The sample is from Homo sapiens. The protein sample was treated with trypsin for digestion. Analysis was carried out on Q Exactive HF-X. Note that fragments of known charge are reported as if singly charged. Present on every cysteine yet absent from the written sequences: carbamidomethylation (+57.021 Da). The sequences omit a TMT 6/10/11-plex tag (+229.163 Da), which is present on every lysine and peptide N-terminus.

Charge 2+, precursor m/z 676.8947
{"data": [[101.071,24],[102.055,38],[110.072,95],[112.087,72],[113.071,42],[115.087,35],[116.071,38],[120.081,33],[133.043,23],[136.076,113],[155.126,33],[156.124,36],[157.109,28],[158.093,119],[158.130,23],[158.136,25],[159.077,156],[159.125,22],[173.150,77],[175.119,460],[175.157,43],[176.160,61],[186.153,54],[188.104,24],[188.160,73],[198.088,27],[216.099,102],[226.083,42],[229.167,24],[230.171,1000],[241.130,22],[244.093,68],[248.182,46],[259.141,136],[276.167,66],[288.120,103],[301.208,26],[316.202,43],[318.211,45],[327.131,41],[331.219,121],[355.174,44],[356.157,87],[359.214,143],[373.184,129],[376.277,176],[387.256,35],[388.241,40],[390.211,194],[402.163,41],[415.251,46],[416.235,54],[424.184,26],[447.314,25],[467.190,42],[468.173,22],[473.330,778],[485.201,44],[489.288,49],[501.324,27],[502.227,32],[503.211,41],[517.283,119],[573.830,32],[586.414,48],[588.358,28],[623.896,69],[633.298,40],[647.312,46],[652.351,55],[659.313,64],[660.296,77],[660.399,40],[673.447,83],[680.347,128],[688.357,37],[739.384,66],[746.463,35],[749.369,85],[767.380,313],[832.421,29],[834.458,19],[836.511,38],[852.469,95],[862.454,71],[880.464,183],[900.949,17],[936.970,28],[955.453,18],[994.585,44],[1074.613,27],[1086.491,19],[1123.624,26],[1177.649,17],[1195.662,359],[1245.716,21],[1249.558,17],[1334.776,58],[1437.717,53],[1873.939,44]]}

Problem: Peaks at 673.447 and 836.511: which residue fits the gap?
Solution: Spacing 163.064 -> tyrosine (Y), residue mass 163.063.

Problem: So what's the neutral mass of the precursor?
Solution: 1351.775 Da [(m/z − 1.00728) × 2].

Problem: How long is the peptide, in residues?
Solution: A total of 8 residues.

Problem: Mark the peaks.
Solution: y1 +K 376.28, y2 +P 473.33, y3 +L 586.41, y4 +S 673.45, y5 +Y 836.51, y7 +GT 994.59, b1 +E 359.21, b2 +G 416.24, b3 +T 517.28, b4 +Y 680.35, b5 +S 767.38, b6 +L 880.46, b5-18 749.37, b6-18 862.45, a1 331.22, a2 388.24, a3 489.29, a4 652.35, a5 739.38, a6 852.47, immonium E 102.06, immonium Y 136.08, whole tag 230.17

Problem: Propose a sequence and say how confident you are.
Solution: EGTYSLPK
Assignment confidence: 0.99